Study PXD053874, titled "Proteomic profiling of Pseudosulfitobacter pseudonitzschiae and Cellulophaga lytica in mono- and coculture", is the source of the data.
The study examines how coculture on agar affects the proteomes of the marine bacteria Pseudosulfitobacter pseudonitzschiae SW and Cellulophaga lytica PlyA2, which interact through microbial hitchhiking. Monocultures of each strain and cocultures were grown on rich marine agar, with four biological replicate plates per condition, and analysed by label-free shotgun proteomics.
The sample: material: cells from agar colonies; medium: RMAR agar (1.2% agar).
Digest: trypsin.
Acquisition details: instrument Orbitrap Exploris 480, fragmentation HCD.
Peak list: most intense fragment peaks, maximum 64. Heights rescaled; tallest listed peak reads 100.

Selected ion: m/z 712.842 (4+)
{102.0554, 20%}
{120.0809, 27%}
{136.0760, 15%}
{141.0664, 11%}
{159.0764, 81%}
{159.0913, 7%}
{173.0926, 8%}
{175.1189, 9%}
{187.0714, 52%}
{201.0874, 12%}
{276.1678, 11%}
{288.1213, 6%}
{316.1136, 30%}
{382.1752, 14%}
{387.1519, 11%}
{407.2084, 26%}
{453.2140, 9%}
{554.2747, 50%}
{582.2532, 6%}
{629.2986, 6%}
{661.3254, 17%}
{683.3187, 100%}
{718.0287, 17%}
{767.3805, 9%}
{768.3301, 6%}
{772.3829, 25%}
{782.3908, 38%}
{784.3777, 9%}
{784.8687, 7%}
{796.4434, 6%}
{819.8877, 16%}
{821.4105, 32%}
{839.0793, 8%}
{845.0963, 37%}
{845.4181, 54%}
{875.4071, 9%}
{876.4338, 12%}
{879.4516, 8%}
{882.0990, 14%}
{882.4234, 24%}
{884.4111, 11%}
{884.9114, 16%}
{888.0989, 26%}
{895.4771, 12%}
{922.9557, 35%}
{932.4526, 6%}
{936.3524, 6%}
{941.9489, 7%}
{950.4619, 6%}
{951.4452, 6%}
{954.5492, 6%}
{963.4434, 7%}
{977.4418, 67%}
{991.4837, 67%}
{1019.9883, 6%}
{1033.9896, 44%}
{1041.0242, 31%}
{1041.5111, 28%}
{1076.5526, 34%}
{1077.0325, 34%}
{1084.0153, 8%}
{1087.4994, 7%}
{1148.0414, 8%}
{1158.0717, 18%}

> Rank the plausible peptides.
DAEAFYAVHSERPFFGELVEFMTR
How sure: 0.99
Other possibilities: -

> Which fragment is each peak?
mz,ion
102.0554,E immonium
120.0809,F immonium
136.0760,Y immonium
159.0764,a2
173.0926,int(AE-CO)
175.1189,y1
187.0714,b2
201.0874,int(AE)
276.1678,y2
288.1213,a3
316.1136,b3
382.1752,int(AFY)
387.1519,b4
407.2084,y3
453.2140,int(AFYA)
554.2747,y4
661.3254,y16 3+
683.3187,y5
718.0287,y18 3+
768.3301,b7
772.3829,y19 3+
782.3908,y6
821.4105,y20 3+
845.0963,y21 3+
875.4071,b15-H2O 2+
879.4516,y14 2+
884.4111,b15 2+
884.9114,b15 2+ isotope
888.0989,y22 3+
895.4771,y7
922.9557,y15 2+
977.4418,b17 2+
991.4837,y16 2+
1033.9896,b18 2+
1041.0242,y17 2+
1076.5526,y18 2+
1148.0414,b20 2+
1158.0717,y19 2+

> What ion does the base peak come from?
The peak at m/z 683.3187 comes from y5, that is, the last 5 residues (EFMTR), charge 1+.

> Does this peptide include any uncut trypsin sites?
No, none.

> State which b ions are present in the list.
b2, b3, b4, b7, b15, b17, b18 and b20.

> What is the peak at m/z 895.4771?
The peak at m/z 895.4771 belongs to y7, i.e. the last 7 residues (LVEFMTR), charge 1+.